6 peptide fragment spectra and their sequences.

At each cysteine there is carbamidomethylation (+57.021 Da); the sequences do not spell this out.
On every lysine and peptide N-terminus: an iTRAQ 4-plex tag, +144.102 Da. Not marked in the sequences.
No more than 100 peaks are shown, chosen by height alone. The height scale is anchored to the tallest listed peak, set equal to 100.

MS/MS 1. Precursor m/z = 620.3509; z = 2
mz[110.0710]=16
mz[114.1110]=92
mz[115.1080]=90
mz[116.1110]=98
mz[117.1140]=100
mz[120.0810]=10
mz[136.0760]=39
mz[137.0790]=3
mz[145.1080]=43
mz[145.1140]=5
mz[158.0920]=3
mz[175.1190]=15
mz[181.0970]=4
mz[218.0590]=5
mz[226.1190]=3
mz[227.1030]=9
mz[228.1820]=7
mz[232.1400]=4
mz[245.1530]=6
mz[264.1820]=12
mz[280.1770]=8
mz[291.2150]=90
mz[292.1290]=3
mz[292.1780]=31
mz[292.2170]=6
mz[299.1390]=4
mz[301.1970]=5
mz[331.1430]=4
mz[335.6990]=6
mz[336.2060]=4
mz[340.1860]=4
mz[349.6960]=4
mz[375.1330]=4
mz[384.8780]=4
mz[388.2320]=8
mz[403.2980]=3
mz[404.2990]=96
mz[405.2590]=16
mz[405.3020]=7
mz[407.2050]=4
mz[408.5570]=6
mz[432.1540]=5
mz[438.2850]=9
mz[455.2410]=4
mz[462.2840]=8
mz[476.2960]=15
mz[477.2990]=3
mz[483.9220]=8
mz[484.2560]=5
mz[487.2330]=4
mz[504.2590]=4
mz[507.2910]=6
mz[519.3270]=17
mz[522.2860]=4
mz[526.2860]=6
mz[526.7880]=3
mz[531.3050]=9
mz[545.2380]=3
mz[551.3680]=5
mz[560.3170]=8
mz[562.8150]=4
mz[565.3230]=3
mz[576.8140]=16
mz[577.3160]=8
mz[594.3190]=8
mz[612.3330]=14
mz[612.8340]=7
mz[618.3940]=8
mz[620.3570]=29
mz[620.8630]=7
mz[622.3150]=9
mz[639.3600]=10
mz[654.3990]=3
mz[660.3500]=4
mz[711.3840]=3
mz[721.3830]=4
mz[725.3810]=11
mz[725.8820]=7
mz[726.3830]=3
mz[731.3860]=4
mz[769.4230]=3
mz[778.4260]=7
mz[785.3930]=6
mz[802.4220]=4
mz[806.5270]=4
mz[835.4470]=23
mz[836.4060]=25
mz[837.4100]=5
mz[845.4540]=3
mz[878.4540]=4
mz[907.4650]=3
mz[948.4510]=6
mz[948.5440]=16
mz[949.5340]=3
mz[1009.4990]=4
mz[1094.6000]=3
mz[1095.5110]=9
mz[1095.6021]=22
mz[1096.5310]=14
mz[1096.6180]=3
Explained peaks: [(291.22, "y1 +K"), (404.30, "y2 +I"), (519.33, "y3 +D"), (618.39, "y4 +V"), (778.43, "y5 +C"), (835.45, "y6 +G"), (292.18, "b1 +F"), (405.26, "b2 +L"), (462.28, "b3 +G"), (622.32, "b4 +C"), (721.38, "b5 +V"), (836.41, "b6 +D"), (264.18, "a1"), (594.32, "a4"), (620.36, "p++"), (218.06, "GC internal"), (331.14, "LGC internal"), (375.13, "CVD internal"), (432.15, "GCVD internal"), (120.08, "immonium F"), (145.11, "tag ion"), (114.11, "reporter ion"), (115.11, "reporter ion"), (116.11, "reporter ion"), (117.11, "reporter ion"), (292.22, "y1 isotope"), (405.30, "y2 isotope"), (620.86, "p++ isotope"), (837.41, "b6 isotope")]
Best hit: FLGCVDIK - 0.99

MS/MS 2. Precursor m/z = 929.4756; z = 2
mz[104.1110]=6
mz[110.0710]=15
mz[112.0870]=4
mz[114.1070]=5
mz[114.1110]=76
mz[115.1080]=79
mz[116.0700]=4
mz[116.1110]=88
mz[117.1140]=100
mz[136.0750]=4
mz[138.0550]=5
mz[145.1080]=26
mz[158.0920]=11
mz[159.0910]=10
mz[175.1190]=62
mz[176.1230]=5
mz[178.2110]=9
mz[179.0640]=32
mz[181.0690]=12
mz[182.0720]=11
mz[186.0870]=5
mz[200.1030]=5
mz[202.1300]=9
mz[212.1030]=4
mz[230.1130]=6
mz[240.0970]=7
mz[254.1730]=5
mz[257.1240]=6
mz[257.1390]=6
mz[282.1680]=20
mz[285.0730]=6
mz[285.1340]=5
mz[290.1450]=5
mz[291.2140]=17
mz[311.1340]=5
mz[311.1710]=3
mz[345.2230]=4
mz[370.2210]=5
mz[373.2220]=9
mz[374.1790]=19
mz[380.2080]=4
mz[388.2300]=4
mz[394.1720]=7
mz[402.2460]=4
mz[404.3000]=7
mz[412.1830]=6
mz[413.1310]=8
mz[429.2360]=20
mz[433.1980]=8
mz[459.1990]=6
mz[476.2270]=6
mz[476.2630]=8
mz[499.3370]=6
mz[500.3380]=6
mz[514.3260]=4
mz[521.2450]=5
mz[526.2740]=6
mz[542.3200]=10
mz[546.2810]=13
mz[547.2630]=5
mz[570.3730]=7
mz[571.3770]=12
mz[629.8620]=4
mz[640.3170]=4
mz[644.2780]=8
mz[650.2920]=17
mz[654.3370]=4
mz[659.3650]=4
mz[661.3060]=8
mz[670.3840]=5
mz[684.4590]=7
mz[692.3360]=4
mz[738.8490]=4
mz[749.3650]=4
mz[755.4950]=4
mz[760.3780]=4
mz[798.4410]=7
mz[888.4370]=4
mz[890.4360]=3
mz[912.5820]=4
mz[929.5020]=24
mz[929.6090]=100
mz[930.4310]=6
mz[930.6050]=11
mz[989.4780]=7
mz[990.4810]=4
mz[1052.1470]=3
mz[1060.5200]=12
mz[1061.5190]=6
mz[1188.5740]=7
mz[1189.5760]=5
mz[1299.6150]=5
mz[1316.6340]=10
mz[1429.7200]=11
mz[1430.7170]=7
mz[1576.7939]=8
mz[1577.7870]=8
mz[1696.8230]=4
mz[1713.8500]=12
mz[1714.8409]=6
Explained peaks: [(175.12, "y1 +R"), (290.15, "y2 +D"), (476.23, "y3 +W"), (547.26, "y4 +A"), (661.31, "y5 +N"), (760.38, "y6 +V"), (888.44, "y7 +Q"), (989.48, "y8 +T"), (1060.52, "y9 +A"), (1188.57, "y10 +Q"), (1316.63, "y11 +Q"), (1429.72, "y12 +L"), (1576.79, "y13 +F"), (282.17, "b1 +H"), (429.24, "b2 +F"), (542.32, "b3 +L"), (670.38, "b4 +Q"), (798.44, "b5 +Q"), (158.09, "y1-NH3"), (459.20, "y3-NH3"), (644.28, "y5-NH3"), (1299.62, "y11-NH3"), (254.17, "a1"), (514.33, "a3"), (110.07, "immonium H"), (112.09, "immonium R-NH3"), (159.09, "immonium W"), (145.11, "tag ion"), (114.11, "reporter ion"), (114.11, "reporter ion"), (115.11, "reporter ion"), (116.11, "reporter ion"), (117.11, "reporter ion"), (176.12, "y1 isotope"), (990.48, "y8 isotope"), (1061.52, "y9 isotope"), (1189.58, "y10 isotope"), (1430.72, "y12 isotope"), (1577.79, "y13 isotope")]
Best hit: HFLQQATQVNAWDR - 0.99

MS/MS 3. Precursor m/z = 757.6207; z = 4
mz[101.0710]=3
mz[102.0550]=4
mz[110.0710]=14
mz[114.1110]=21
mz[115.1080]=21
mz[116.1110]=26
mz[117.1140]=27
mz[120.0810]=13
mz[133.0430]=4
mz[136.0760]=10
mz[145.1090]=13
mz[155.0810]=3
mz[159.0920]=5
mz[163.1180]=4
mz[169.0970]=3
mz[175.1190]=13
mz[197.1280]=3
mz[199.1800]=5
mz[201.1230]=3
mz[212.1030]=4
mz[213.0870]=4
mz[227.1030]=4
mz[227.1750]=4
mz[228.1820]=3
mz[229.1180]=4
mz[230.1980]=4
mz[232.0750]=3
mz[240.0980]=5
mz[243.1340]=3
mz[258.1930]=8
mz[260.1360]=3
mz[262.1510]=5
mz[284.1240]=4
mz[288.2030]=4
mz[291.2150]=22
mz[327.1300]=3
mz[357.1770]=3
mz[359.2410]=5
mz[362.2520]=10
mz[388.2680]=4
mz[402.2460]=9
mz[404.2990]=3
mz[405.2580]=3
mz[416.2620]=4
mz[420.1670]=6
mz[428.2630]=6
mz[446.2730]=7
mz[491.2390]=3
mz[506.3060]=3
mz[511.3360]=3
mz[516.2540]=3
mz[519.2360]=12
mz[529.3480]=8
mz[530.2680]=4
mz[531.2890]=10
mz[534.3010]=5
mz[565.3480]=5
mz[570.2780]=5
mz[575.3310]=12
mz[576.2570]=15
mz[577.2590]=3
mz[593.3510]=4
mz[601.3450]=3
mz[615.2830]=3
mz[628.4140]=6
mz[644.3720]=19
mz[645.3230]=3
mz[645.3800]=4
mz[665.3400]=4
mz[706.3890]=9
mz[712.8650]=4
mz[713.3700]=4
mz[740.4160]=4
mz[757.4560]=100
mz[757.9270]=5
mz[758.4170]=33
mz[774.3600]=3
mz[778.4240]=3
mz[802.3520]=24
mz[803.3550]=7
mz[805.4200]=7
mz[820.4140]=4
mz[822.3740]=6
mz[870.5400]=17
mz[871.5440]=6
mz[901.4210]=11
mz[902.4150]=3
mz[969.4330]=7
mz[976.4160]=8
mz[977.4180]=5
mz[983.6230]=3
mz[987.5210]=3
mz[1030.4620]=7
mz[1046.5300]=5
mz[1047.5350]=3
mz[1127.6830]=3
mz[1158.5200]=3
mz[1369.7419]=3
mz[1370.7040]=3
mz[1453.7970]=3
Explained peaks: [(175.12, "y1 +R"), (288.20, "y2 +L"), (402.25, "y3 +N"), (531.29, "y4 +E"), (644.37, "y5 +L"), (870.54, "y7 +IL"), (983.62, "y8 +I"), (1127.68, "y10 +GS"), (1453.80, "y13 +PDN"), (260.14, "b1 +D"), (420.17, "b2 +C"), (519.24, "b3 +V"), (576.26, "b4 +G"), (802.35, "b6 +PE"), (901.42, "b7 +V"), (1030.46, "b8 +E"), (1158.52, "b9 +Q"), (491.24, "a3"), (774.36, "a6"), (284.12, "GPE internal"), (327.13, "NPD internal"), (357.18, "VEQ internal"), (101.07, "immonium Q"), (102.06, "immonium E"), (133.04, "immonium C(cam)"), (145.11, "tag ion"), (114.11, "reporter ion"), (115.11, "reporter ion"), (116.11, "reporter ion"), (117.11, "reporter ion"), (577.26, "b4 isotope"), (645.38, "y5 isotope"), (803.36, "b6 isotope"), (871.54, "y7 isotope")]
Best hit: DCVGPEVEQACANPDNGSIILLENLR - 0.99

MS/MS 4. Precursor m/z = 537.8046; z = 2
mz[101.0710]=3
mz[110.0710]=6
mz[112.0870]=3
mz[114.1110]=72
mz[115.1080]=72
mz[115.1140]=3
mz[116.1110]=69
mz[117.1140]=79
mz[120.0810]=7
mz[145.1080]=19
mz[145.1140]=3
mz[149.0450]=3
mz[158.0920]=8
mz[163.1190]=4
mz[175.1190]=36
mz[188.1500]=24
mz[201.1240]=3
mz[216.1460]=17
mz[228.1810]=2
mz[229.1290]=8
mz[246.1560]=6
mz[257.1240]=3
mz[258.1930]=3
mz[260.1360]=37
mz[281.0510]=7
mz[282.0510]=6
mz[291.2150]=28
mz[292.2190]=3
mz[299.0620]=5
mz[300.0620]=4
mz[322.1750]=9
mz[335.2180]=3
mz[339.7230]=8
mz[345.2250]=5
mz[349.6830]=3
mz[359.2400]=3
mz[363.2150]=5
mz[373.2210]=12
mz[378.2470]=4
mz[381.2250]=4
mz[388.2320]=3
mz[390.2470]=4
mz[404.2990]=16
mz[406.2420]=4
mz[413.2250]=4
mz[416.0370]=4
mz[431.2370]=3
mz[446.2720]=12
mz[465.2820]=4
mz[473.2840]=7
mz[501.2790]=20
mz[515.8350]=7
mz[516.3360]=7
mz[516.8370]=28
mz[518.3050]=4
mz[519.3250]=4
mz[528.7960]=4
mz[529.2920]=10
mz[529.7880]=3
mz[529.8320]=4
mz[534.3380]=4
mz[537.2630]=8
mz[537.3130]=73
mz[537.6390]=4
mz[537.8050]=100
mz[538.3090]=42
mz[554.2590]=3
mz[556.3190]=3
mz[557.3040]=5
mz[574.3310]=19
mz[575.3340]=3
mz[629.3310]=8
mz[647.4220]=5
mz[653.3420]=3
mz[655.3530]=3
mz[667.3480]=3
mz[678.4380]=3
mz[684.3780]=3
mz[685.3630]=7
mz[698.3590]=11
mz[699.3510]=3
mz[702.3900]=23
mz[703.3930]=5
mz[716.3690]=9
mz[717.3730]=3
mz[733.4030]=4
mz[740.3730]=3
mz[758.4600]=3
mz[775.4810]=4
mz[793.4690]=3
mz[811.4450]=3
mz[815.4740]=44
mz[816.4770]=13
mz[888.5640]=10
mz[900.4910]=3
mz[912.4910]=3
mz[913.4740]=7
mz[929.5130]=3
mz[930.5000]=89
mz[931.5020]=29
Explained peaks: [(175.12, "y1 +R"), (246.16, "y2 +A"), (359.24, "y3 +I"), (446.27, "y4 +S"), (574.33, "y5 +Q"), (702.39, "y6 +Q"), (815.47, "y7 +L"), (260.14, "b1 +D"), (373.22, "b2 +L"), (501.28, "b3 +Q"), (716.37, "b5 +QS"), (900.49, "b7 +IA"), (158.09, "y1-NH3"), (229.13, "y2-NH3"), (556.32, "y5-H2O"), (557.30, "y5-NH3"), (684.38, "y6-H2O"), (685.36, "y6-NH3"), (698.36, "b5-H2O"), (811.45, "b6-H2O"), (345.23, "a2"), (473.28, "a3"), (528.80, "p-H2O++"), (529.29, "p-NH3++"), (537.81, "p++"), (201.12, "SI internal"), (257.12, "QQ internal"), (101.07, "immonium Q"), (112.09, "immonium R-NH3"), (145.11, "tag ion"), (114.11, "reporter ion"), (115.11, "reporter ion"), (115.11, "reporter ion"), (116.11, "reporter ion"), (117.11, "reporter ion"), (538.31, "p++ isotope"), (575.33, "y5 isotope"), (703.39, "y6 isotope"), (717.37, "b5 isotope"), (816.48, "y7 isotope")]
Best hit: DLQQSIAR - 0.99

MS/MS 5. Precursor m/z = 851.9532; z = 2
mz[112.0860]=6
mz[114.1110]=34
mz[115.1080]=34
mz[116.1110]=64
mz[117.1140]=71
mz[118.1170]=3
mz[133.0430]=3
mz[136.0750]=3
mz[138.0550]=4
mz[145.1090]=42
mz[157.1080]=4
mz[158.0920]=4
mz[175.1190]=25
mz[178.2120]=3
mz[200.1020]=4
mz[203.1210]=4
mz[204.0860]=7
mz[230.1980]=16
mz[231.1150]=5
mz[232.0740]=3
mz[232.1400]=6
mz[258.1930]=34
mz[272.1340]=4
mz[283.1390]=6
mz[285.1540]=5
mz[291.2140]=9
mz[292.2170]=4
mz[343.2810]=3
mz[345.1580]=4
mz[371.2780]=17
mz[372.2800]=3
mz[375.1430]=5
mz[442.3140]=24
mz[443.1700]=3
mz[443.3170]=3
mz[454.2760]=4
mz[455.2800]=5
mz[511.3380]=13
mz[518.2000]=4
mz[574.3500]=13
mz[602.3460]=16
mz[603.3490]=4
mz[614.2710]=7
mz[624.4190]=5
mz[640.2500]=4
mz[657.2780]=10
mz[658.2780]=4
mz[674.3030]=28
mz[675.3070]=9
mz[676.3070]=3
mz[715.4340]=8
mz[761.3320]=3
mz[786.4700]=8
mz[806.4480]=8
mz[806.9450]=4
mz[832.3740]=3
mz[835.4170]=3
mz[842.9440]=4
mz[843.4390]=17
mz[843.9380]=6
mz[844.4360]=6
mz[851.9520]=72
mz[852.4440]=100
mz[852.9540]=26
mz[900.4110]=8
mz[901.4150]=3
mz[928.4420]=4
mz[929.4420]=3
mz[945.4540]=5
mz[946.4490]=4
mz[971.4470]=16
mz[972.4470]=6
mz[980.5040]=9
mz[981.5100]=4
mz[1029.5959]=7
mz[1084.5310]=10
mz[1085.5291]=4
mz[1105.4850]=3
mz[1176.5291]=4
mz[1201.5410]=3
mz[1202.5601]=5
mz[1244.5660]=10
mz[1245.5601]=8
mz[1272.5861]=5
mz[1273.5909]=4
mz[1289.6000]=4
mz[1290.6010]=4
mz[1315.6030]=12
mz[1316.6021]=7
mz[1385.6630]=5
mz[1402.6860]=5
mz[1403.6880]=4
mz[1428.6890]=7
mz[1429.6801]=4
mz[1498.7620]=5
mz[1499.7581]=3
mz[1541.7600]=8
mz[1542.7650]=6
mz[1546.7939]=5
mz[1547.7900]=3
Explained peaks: [(175.12, "y1 +R"), (232.14, "y2 +G"), (674.30, "y6"), (258.19, "b1 +L"), (371.28, "b2 +L"), (442.31, "b3 +A"), (602.35, "b4 +C"), (715.43, "b5 +I"), (786.47, "b6 +A"), (1029.60, "b8 +SR"), (157.11, "y1-H2O"), (158.09, "y1-NH3"), (375.14, "y3-NH3"), (657.28, "y6-NH3"), (900.41, "y8-NH3"), (971.45, "y9-NH3"), (1084.53, "y10-NH3"), (1244.57, "y11-NH3"), (1315.60, "y12-NH3"), (1428.69, "y13-NH3"), (230.20, "a1"), (343.28, "a2"), (574.35, "a4"), (842.94, "p-H2O++"), (843.44, "p-NH3++"), (851.95, "p++"), (232.07, "AC internal"), (283.14, "PGQ internal"), (345.16, "LAC internal"), (443.17, "PGQC internal"), (112.09, "immonium R-NH3"), (133.04, "immonium C(cam)"), (145.11, "tag ion"), (114.11, "reporter ion"), (115.11, "reporter ion"), (116.11, "reporter ion"), (117.11, "reporter ion"), (118.12, "reporter ion isotope"), (372.28, "b2 isotope"), (443.32, "b3 isotope"), (603.35, "b4 isotope"), (658.28, "y6-NH3 isotope"), (675.31, "y6 isotope"), (676.31, "y6 2nd isotope"), (843.94, "p-NH3++ isotope"), (844.44, "p-NH3++ 2nd isotope"), (901.42, "y8-NH3 isotope"), (972.45, "y9-NH3 isotope"), (1085.53, "y10-NH3 isotope"), (1245.56, "y11-NH3 isotope"), (1316.60, "y12-NH3 isotope"), (1429.68, "y13-NH3 isotope")]
Best hit: LLACIASRPGQCGR - 0.99

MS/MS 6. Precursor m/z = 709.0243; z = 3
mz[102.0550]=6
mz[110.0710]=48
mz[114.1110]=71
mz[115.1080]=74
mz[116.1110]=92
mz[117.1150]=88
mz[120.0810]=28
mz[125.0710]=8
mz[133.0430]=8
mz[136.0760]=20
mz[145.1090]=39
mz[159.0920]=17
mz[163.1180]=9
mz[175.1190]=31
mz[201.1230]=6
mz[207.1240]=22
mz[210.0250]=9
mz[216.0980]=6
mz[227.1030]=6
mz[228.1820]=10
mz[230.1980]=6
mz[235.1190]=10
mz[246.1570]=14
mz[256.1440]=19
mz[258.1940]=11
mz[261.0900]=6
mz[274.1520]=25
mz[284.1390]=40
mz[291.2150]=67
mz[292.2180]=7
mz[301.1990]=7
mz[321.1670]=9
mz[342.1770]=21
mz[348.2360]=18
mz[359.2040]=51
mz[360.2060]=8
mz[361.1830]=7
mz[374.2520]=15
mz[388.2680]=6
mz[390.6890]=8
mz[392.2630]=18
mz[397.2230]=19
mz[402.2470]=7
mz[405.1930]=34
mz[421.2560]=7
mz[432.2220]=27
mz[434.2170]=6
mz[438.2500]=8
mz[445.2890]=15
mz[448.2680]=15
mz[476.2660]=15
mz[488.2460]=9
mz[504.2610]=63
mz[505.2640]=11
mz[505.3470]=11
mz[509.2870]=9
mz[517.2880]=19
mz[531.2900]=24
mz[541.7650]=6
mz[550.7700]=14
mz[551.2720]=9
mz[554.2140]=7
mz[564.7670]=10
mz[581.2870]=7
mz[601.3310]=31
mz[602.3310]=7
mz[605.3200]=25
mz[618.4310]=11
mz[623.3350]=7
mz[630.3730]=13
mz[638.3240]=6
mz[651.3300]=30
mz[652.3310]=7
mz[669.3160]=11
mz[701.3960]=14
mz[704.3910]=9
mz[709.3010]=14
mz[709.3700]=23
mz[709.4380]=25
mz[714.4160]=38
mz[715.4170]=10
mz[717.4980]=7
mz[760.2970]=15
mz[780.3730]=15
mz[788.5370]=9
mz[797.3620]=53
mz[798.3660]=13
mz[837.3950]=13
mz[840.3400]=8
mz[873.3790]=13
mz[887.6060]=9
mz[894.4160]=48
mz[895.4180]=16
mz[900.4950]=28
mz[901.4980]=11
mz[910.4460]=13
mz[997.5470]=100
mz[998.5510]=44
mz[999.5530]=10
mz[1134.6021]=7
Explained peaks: [(175.12, "y1 +R"), (359.20, "y3 +PS"), (488.25, "y4 +E"), (601.33, "y5 +L"), (714.42, "y6 +I"), (900.50, "y7 +W"), (997.55, "y8 +P"), (1134.60, "y9 +H"), (274.15, "b1 +E"), (405.19, "b2 +M"), (504.26, "b3 +V"), (651.33, "b4 +F"), (780.37, "b5 +E"), (837.40, "b6 +G"), (894.42, "b7 +G"), (564.77, "b9++ +PH"), (342.18, "y3-NH3"), (246.16, "a1"), (476.27, "a3"), (623.34, "a4"), (207.12, "PH-CO internal"), (227.10, "EP internal"), (235.12, "PH internal"), (256.14, "PW-CO internal"), (284.14, "PW internal"), (397.22, "PWI internal"), (102.06, "immonium E"), (110.07, "immonium H"), (120.08, "immonium F"), (159.09, "immonium W"), (145.11, "tag ion"), (114.11, "reporter ion"), (115.11, "reporter ion"), (116.11, "reporter ion"), (117.12, "reporter ion"), (360.21, "y3 isotope"), (505.26, "b3 isotope"), (602.33, "y5 isotope"), (652.33, "b4 isotope"), (715.42, "y6 isotope"), (895.42, "b7 isotope"), (901.50, "y7 isotope"), (998.55, "y8 isotope"), (999.55, "y8 2nd isotope")]
Best hit: EMVFEGGPHPWILEPSR - 0.99

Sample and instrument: The sample material stems from Mus musculus. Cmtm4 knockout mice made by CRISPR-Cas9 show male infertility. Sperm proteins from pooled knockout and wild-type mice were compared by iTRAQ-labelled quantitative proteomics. The sample: material: sperm; itraq mix: Cmtm4 knockout and wild type. Protein digestion was performed with trypsin. Mass spectrometer used: Q Exactive.